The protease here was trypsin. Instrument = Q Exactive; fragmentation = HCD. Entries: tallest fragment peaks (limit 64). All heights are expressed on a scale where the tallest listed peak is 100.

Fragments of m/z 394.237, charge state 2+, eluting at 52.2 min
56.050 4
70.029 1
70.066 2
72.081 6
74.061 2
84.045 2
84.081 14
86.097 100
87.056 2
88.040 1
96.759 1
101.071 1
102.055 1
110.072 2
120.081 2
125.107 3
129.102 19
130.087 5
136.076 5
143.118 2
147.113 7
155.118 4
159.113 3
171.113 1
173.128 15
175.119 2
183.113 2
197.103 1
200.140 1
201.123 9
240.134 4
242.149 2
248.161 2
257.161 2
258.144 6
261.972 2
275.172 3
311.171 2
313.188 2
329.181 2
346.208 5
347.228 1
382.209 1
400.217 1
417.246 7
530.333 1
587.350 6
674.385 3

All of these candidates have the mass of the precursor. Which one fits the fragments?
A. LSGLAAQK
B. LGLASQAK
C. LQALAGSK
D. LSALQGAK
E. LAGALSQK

Choice A, LSGLAAQK.

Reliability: high
Ions assigned:
- 147.113: y1+
- 275.172: y2+
- 346.208: y3+
- 417.246: y4+
- 530.333: y5+
- 587.350: y6+
- 674.385: y7+
- 201.123: b2+
- 258.144: b3+
- 129.102: y1-H2O+
- 130.087: y1-NH3+
- 257.161: y2-H2O+
- 329.181: y3-NH3+
- 400.217: y4-NH3+
- 183.113: b2-H2O+
- 240.134: b3-H2O+
- 173.128: a2+
- 143.118: GL-CO internal
- 171.113: GL internal
- 242.149: GLA internal
- 313.188: GLAA internal
- 84.045: Q-NH3 immonium
- 84.081: K-NH3 immonium
- 86.097: L/I immonium
- 101.071: Q immonium